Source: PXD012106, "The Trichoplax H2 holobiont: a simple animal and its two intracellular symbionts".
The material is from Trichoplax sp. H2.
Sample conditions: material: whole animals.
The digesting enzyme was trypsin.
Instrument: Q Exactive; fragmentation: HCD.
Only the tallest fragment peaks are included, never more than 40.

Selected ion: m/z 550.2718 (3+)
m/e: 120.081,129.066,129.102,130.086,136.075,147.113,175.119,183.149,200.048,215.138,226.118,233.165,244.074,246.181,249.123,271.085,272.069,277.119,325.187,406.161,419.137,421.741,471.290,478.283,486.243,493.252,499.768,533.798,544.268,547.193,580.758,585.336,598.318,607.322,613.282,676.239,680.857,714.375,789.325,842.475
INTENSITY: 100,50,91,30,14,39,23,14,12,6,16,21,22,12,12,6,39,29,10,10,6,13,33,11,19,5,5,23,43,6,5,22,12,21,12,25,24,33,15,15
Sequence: QC(+57.02)FEELKENPQVK
Conf.: very strong
Mass error: +0.6 ppm; Explained intensity: 77%; Cleavages seen: 9 of 12; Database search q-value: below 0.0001; Stretches of unproven order: Q1-C2, P10-Q11
Marked peaks: 120.081 (F immonium) | 129.102 (y1-H2O) | 130.086 (y1-NH3) | 147.113 (y1) | 226.118 (int. PQ) | 246.181 (y2) | 249.123 (int. FE-CO) | 271.085 (b2-H2O) | 272.069 (b2-NH3) | 277.119 (int. FE) | 325.187 (int. PQV) | 406.161 (int. FEE) | 419.137 (b3-NH3) | 421.741 (y7^2+) | 471.290 (y4) | 478.283 (y8^2+) | 533.798 (y9-H2O^2+) | 544.268 (p-H2O^3+) | 547.193 (b4-H2O) | 580.758 (b9-H2O^2+) | 585.336 (y5) | 598.318 (y10-H2O^2+) | 607.322 (y10^2+) | 676.239 (b5-H2O) | 680.857 (y11^2+) | 714.375 (y6) | 789.325 (b6-H2O) | 842.475 (y7)